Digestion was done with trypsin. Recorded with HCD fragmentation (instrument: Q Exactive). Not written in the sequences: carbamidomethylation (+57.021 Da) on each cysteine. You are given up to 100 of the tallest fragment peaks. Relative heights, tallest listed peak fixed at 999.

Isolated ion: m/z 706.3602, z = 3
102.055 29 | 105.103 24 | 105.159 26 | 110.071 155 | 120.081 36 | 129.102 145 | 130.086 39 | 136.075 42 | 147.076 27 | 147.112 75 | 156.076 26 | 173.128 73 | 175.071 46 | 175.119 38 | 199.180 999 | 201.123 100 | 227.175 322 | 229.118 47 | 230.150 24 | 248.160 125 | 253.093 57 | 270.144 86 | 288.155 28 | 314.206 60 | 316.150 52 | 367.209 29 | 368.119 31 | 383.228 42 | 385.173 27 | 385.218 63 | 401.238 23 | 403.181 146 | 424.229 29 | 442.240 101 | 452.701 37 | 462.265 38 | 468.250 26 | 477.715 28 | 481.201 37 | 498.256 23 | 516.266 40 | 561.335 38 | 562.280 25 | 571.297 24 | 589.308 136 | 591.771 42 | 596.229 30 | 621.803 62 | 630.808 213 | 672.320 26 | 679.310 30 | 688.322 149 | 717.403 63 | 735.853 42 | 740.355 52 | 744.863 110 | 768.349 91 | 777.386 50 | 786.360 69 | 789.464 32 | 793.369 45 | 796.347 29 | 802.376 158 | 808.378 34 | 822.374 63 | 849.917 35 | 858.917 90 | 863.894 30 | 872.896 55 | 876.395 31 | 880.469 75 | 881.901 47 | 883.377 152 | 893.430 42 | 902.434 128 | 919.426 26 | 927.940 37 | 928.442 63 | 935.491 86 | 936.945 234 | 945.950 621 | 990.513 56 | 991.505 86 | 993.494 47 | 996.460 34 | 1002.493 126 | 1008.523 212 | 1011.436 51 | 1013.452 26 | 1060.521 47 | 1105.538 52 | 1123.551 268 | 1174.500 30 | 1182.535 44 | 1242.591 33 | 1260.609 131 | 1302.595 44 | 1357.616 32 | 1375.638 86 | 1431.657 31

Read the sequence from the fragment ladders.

Precursor record: m/z 706.3602 | charge 3+ | neutral mass 2116.059 Da.

y series, C-terminal end first, starting from the mass of water plus a proton (19.018):
y1 147.112: +128.094 = K
y2 248.160: +101.048 = T
y3 385.218: +137.058 = H
y4 442.240: +57.022 = G
y5 589.308: +147.068 = F
y6 717.403: +128.095 = K
y7 880.469: +163.066 = Y
y8 1008.523: +128.054 = Q
y9 1123.551: +115.028 = a gap consistent with D
y10 1260.609: +137.058 = H
y11 1375.638: +115.029 = D
Gap from the last y ion to MH+: 741.43 = residues not identified by this step

Reading from the N-terminal end, the b series starts at a proton (1.007):
b2 227.175: +226.168 = a gap consistent with L/I + L/I
b3 314.206: +87.031 = S
b4 401.238: +87.032 = S

b 401.238 plus y 1375.638 differs from the neutral mass plus two protons by 341.20 = residues not identified by this step

Reading, N- to C-terminus: [226.168 Da]SS[341.20 Da]DH[115.028 Da]QYKFGHTK (unresolved stretches are given as masses).

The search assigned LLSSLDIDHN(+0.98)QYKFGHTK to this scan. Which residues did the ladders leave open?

LL accounts for the 226.168 gap (calc. 226.168).
LDI accounts for the 341.20 gap (calc. 341.195).
N(+0.98) accounts for the 115.028 gap (calc. 115.027).
The peptide's calculated mass is 2116.059 Da.

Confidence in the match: confident
Labelled peaks: 110.071 = imm(H), 120.081 = imm(F), 129.102 = y1-18, 130.086 = y1-17, 136.075 = imm(Y), 147.076 = int. SS-28, 147.112 = y1, 173.128 = int. LS-28, 175.071 = int. SS, 199.180 = a2, 201.123 = int. LS, 227.175 = b2, 229.118 = int. LD, 230.150 = y2-18, 248.160 = y2, 253.093 = int. DH, 270.144 = int. LSS-18, 288.155 = int. LSS, 314.206 = b3, 316.150 = int. SLD, 367.209 = y3-18, 368.119 = int. DHN(+0.98), 383.228 = b4-18, 385.218 = y3, 401.238 = b4, 403.181 = int. SSLD, 424.229 = y4-18, 442.240 = y4, 481.201 = int. DIDH, 562.280 = y9^2+, 571.297 = y5-18, 589.308 = y5, 621.803 = y10-18^2+, 630.808 = y10^2+, 679.310 = y11-18^2+, 688.322 = y11^2+, 717.403 = y6, 735.853 = y12-18^2+, 744.863 = y12^2+, 793.369 = y13-18^2+, 802.376 = y13^2+, 849.917 = y14-18^2+, 858.917 = y14^2+, 880.469 = y7, 893.430 = y15-18^2+, 902.434 = y15^2+, 936.945 = y16-18^2+, 945.950 = y16^2+, 990.513 = y8-18, 991.505 = y8-17, 993.494 = y17-18^2+, 1002.493 = y17^2+, 1008.523 = y8, 1105.538 = y9-18, 1123.551 = y9, 1242.591 = y10-18, 1260.609 = y10, 1357.616 = y11-18, 1375.638 = y11